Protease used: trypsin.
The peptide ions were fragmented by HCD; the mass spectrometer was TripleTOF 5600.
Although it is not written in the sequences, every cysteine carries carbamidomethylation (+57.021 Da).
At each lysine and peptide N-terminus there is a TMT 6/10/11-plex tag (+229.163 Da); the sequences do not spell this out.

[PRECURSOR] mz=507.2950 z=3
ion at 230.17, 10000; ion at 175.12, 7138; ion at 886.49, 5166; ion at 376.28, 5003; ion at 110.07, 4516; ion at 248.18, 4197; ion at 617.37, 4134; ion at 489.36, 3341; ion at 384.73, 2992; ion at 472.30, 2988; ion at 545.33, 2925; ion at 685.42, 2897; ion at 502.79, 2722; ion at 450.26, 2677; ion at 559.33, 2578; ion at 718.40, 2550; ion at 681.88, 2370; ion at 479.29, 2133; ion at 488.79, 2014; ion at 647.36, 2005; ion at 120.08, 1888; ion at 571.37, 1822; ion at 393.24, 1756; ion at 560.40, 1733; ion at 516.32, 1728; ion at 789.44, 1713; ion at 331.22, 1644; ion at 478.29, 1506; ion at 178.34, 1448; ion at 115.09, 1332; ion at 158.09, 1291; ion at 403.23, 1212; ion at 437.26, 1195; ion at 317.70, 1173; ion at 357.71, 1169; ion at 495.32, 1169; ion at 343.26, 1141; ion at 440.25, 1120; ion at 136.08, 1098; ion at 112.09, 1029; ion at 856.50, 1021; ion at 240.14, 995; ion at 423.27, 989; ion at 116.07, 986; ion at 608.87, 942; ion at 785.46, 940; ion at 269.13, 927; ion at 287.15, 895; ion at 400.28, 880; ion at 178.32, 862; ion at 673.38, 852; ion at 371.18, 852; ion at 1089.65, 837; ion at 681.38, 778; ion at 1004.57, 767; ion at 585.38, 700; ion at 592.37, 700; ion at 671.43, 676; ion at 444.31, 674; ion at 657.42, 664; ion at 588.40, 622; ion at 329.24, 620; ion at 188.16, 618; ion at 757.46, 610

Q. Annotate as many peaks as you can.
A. 112.09: R-NH3 immonium; 120.08: F immonium; 158.09: y1-NH3; 175.12: y1; 230.17: whole tag; 240.14: int. PAA; 317.70: b3^2; 331.22: b1; 357.71: b4-NH3^2; 371.18: int. PAAM; 393.24: b5-NH3^2; 403.23: y3; 437.26: b6^2; 478.29: b2; 502.79: b7^2; 516.32: y4; 559.33: b8^2; 608.87: b9^2; 617.37: b3-NH3; 647.36: y5; 673.38: b10^2; 718.40: y6; 785.46: b5-NH3; 789.44: y7; 856.50: b6-NH3; 886.49: y8; 1004.57: b7

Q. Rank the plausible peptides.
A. TFRPAAMLVER
Match confidence: 99%

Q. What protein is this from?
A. Laminin subunit beta-2 (LAMB2, P55268), residues 154 to 164 (not unique: other genes encoding it, 1).

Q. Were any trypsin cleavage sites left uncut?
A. There are none.

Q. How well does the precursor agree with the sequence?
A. The m/z should be 507.2921 in theory, so the error is +5.8 ppm.

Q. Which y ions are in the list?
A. y1, y3, y4, y5, y6, y7 and y8.